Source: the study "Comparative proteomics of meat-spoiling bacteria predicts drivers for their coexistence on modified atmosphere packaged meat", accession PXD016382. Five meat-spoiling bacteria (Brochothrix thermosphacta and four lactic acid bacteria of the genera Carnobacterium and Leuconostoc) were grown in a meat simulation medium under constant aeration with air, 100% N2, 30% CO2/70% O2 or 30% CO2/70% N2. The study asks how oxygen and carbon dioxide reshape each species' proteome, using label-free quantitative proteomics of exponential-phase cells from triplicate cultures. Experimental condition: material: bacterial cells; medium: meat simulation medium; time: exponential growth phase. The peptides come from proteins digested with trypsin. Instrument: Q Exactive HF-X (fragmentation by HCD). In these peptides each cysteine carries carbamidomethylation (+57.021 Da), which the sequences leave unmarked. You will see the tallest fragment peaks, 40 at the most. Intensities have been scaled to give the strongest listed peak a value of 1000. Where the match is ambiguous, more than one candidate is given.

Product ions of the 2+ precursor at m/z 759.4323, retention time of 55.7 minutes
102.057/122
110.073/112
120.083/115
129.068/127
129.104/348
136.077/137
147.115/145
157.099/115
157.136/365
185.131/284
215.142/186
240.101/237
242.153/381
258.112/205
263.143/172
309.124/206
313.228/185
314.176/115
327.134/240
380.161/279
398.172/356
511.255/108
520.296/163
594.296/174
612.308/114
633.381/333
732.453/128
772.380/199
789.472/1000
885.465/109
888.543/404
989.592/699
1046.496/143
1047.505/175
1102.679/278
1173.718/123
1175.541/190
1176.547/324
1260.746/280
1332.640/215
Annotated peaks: y2 (263.143), y4 (520.296), y5 (633.381), y6 (732.453), y7 (789.472), y8 (888.543), y9 (989.592), y10 (1102.679), y11 (1173.718), y12 (1260.746), b2 (258.112), b2-H2O (240.101), b3-H2O (327.134), b4-H2O (398.172), b5-H2O (511.255), b6-H2O (612.308), a1 (102.057), int(VG-CO) (129.104), int(VG) (157.099), int(AL-CO) (157.136), int(AL) (185.131), int(LT) (215.142), imm F (120.083)
Match: EQSALTVGVITRPF (0.99)
PTMs: none
Molecular formula: C68H112N18O21
Theoretical neutral mass: 1516.8249 Da
Explained intensity: 66%
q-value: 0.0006
Termini: one end was not made by the enzyme
Residues whose order the peaks leave open: E1-Q2, T11-R12, P13-F14